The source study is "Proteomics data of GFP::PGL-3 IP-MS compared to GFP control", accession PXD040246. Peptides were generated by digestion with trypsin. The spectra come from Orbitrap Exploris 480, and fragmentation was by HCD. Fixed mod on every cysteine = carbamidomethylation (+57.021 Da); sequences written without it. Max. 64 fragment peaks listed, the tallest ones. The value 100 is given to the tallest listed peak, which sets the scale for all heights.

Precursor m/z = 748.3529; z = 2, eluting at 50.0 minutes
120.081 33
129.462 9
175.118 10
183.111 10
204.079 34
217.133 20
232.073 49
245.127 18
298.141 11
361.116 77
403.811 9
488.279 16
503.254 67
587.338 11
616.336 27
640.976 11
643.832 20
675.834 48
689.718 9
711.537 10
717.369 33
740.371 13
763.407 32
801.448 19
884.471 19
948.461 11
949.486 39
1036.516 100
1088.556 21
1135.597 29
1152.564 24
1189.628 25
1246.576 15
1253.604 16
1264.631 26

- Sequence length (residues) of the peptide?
  A total of 13 residues.

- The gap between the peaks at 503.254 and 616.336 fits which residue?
  The gap equals 113.082 and corresponds to leucine or isoleucine (L/I), which has a residue mass of 113.084.

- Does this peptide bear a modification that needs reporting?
  No, none.

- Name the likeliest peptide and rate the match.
  1) CAEVSWFLPSSGR [near certain]

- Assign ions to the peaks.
  imm. F: 120.081
y1+: 175.118
a2+: 204.079
b2+: 232.073
b3+: 361.116
y5+: 503.254
y6+: 616.336
y7+: 763.407
y8+: 949.486
y9+: 1036.516
y10+: 1135.597
y11+: 1264.631

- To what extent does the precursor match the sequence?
  From the calculated m/z, 748.3536, an error of -0.9 ppm follows.

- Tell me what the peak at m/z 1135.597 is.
  Identity of m/z 1135.597: y10+ - the last 10 residues (VSWFLPSSGR), charge 1+.

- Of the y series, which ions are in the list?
  y1, y5, y6, y7, y8, y9, y10 and y11.

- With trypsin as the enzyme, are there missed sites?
  There are none.